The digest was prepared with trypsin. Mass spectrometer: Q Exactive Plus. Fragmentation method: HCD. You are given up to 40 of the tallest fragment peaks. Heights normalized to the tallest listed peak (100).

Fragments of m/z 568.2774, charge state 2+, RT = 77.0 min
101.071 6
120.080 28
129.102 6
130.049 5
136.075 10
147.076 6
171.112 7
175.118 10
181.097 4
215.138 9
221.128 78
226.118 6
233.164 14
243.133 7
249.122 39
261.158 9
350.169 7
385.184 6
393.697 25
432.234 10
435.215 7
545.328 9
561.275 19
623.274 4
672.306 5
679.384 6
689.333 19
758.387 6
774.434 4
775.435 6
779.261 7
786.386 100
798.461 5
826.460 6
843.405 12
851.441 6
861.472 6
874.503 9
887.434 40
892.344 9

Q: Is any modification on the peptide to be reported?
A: No, nothing to report.

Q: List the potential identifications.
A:
#1 TFTPQEWAR [near certain, 99%]

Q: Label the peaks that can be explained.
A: {"175.12": "y1", "432.23": "y3", "561.28": "y4", "689.33": "y5", "786.39": "y6", "393.70": "y6 2+", "887.43": "y7", "249.12": "b2", "350.17": "b3", "672.31": "y5-NH3", "385.18": "y6-NH3 2+", "435.22": "y7-H2O 2+", "221.13": "a2", "226.12": "PQ internal", "101.07": "Q immonium", "120.08": "F immonium"}

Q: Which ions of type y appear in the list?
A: y1, y3, y4, y5, y6 and y7.

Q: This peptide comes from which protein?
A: BolA/YrbA family protein (VC_2515, Q9KP61), residues 69 to 77.

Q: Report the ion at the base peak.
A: The ion y6 accounts for m/z 786.386: the last 6 residues (PQEWAR), charge 1+.

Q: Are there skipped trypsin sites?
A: None present.